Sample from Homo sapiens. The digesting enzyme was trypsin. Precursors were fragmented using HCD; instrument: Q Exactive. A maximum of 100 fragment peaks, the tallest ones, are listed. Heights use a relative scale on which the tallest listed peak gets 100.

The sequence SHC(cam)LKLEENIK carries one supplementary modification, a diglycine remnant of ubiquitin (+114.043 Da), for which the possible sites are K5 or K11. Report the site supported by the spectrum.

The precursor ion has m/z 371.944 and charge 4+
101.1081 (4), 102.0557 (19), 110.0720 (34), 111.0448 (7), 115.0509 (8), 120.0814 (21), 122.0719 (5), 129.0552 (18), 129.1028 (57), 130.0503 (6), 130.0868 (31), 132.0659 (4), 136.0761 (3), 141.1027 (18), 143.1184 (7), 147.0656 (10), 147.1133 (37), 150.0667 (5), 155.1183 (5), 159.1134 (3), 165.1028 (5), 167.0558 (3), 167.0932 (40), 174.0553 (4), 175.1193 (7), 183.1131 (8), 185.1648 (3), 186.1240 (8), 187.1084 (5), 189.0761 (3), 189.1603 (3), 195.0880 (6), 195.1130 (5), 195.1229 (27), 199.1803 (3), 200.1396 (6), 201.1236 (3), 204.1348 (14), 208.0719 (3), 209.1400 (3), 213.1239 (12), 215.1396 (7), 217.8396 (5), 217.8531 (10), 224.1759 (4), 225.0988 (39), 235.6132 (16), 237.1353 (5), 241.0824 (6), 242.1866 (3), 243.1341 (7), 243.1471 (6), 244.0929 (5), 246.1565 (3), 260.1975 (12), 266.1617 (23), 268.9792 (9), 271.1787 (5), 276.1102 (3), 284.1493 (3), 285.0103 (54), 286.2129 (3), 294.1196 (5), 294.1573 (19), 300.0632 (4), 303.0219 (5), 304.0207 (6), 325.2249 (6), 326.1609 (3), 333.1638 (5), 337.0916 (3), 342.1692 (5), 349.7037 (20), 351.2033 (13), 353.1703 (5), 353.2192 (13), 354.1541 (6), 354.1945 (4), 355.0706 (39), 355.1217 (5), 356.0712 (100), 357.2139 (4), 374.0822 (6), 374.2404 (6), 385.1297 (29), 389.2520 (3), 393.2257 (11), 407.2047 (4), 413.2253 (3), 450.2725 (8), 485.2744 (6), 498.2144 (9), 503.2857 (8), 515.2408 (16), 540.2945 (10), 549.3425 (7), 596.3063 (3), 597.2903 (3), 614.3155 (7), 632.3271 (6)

The location is K5: SHC(cam)LK(gg)LEENIK. Judged by y(1) at 147.1133, y(2) at 260.1975 and y(4) at 503.2857, the fit is to K5 and not to K11.

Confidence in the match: very high
Annotated peaks:
y(1)-H2O: 129.10
b(2): 225.10
y(1): 147.11
immonium H: 110.07
y(1)-NH3: 130.09
b(3): 385.13
immonium E: 102.06
y(2): 260.20
b(4): 498.21
y(4): 503.29
y(5)-H2O: 614.32
y(4)-H2O: 485.27
y(3): 374.24
y(5): 632.33
immonium K: 101.11
y(3)-NH3: 357.21
y(2)-H2O: 242.19